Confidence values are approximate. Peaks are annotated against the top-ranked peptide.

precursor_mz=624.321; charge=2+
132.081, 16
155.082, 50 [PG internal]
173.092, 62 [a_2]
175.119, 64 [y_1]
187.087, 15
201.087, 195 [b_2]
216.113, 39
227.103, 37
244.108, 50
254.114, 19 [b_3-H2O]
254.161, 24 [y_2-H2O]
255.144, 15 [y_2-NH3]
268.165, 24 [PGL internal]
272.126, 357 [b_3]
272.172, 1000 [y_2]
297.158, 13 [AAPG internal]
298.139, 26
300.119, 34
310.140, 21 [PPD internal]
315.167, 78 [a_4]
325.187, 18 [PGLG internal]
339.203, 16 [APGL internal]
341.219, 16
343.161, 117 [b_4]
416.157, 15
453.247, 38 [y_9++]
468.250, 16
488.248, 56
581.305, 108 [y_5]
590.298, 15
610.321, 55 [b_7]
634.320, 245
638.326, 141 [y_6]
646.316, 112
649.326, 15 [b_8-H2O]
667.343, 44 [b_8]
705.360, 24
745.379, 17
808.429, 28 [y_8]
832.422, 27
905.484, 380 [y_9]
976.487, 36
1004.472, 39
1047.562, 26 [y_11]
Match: AEAAPGLGPPDPR
Match probability: 0.99
Lower-ranked matches: -
Elemental formula: C54H86N16O18; From protein: Membrane protein FAM174A (FAM174A, Q8TBP5); Location: 37-49; Protein's organism: Homo sapiens; Precursor neutral mass: 1246.627 Da; Residues whose order the peaks leave open: A1-E2, G6-L7, P9-D11

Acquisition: Derived from Homo sapiens. How were the ions fragmented? By HCD.